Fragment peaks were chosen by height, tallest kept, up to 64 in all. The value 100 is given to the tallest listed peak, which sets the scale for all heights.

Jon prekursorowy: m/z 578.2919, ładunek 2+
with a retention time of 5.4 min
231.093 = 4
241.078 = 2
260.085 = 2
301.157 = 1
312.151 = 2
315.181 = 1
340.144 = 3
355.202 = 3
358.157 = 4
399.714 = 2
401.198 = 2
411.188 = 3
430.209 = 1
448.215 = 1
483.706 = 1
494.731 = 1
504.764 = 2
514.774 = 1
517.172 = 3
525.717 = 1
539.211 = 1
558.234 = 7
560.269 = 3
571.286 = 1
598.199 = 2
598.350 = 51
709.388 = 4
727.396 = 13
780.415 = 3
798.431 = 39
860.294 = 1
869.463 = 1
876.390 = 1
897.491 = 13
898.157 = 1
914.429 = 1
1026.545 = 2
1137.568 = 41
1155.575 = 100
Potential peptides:
* EEVAEPEKPK	near certain
Monoisotopic mass: 1154.5819 Da | Mass error: -11.0 ppm | Bond coverage: 5 of 9 | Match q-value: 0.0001 | Taxon: Periconia digitata | Observed mass: 1154.569 Da | Order not fixed by the main ion series: P6-K10
Annotation:
231.093,a2
241.078,b2-H2O
340.144,b3-H2O
355.202,y6-H2O 2+
358.157,b3
399.714,y7 2+
411.188,b4-H2O
504.764,y9-H2O 2+
558.234,b5
598.350,y5
709.388,y6-H2O
727.396,y6
780.415,y7-H2O
798.431,y7
897.491,y8
1026.545,y9
1155.575,p

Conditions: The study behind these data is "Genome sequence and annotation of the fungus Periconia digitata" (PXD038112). Sample: Periconia digitata. The sample: strain: Y3 (CNCM I-4278); material: mycelium. Protease for the digest: trypsin. For these measurements the instrument was timsTOF Pro.